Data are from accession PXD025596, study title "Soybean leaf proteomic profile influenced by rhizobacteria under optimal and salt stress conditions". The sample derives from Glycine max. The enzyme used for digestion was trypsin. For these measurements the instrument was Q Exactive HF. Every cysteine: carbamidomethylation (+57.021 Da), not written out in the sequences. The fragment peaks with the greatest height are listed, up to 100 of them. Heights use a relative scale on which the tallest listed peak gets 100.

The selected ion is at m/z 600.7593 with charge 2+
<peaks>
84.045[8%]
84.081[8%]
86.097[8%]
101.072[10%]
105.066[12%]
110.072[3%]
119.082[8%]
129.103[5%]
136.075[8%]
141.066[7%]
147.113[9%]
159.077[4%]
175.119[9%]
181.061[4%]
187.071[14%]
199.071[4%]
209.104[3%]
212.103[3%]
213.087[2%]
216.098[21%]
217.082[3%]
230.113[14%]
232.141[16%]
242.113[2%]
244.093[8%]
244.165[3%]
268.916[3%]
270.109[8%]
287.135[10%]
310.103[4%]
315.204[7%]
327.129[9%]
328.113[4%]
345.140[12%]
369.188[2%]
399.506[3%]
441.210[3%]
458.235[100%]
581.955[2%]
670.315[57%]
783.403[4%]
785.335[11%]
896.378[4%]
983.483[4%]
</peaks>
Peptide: ADTQDPDPEGR
P(correct): 0.99
Other contenders: -
Modified residues: none | Calculated mass: 1199.5055 Da | Mass error: -1.2 ppm | Bond coverage: 7 of 10 | Residues whose order the peaks leave open: A1-D2, T3-Q4, P8-E9
Fragment matches:
84.045	imm E-18
101.072	imm Q
159.077	a2
175.119	y1
187.071	b2
199.071	internal DT-18
212.103	internal TQ-18
213.087	internal DP
216.098	internal QD-28
217.082	internal DT
230.113	internal TQ
232.141	y2
244.093	internal QD
270.109	b3-18
287.135	y5^2
327.129	internal DTQ-18
328.113	internal DPD
345.140	internal DTQ
441.210	y4-17
458.235	y4
670.315	y6
785.335	y7
896.378	y8-17